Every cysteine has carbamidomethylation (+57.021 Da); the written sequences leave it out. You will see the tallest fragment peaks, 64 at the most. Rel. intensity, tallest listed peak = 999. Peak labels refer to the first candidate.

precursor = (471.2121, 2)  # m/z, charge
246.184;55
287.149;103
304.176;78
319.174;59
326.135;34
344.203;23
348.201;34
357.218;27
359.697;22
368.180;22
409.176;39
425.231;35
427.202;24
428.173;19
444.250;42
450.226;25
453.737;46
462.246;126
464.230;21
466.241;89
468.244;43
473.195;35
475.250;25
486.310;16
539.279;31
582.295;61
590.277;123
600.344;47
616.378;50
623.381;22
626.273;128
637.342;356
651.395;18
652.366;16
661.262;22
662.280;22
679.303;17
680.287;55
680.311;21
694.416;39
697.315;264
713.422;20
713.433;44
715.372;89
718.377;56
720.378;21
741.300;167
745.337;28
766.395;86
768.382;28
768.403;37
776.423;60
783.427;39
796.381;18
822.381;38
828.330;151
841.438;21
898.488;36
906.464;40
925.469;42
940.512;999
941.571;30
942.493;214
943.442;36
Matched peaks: y4 (466.241), y5 (626.273), y6 (741.300), y7 (828.330)
Possible peptides: {"LSDCGYAR": "fairly high, 90%"}
Elemental formula: C38H60N12O14S; Theoretical neutral mass: 940.4073 Da; Precursor mass error: +2.5 ppm; Protein: 3-hydroxy 3-methylglutarate-CoA lyase (mvaB, Q57FZ5); Residues: 35-42; Taxon: Brucella abortus; Observed mass: 940.410 Da; Residues the ladder does not order: G5-R8

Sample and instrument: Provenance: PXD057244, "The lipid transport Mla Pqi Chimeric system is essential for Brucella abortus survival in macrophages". Sample source (organism): Brucella abortus. The sample: material: cell lysate; extract: Strep-tag affinity pull-down of MpcA (MagStrep XT beads). Digestion protease: trypsin. Instrument = timsTOF Pro.